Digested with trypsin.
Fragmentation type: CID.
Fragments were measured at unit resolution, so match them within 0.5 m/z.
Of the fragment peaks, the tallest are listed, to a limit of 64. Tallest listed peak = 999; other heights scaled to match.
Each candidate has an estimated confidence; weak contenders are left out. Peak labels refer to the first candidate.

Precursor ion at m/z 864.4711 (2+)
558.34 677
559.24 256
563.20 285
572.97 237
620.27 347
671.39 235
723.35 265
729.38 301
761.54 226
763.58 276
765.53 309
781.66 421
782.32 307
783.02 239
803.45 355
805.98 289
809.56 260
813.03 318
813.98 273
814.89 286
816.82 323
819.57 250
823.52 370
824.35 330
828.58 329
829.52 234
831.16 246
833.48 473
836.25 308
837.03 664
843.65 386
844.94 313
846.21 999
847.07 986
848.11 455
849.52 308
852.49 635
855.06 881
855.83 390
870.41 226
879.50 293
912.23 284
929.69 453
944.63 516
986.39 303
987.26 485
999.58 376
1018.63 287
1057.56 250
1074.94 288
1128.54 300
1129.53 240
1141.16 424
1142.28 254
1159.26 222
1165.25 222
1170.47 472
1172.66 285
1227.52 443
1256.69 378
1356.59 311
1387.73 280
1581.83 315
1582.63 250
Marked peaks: 558.34 = y5+, 671.39 = y6+ +L, 870.41 = y8+ +AQ, 999.58 = y9+ +E, 1128.54 = y10+ +E, 1256.69 = y11+ +Q, 1387.73 = y12+ +M, 814.89 = y14++ +QL, 729.38 = b6+, 1057.56 = b9+ +EAQ, 1170.47 = b10+ +L, 1227.52 = b11+ +G, 1581.83 = b14+ +QLL, 805.98 = y14-H2O++, 559.24 = y5+ iso1, 1129.53 = y10+ iso1
Candidate: VQLMQEEAQLGQLLK (confidence 0.99)
Modified residues: none | Formula: C75H130N20O24S | Precursor mass error: -0.6 ppm | Bonds covered: 10 of 14 | Precursor neutral mass: 1726.928 Da | Order taken from the database: Q2-L3, A8-Q9, Q12-L14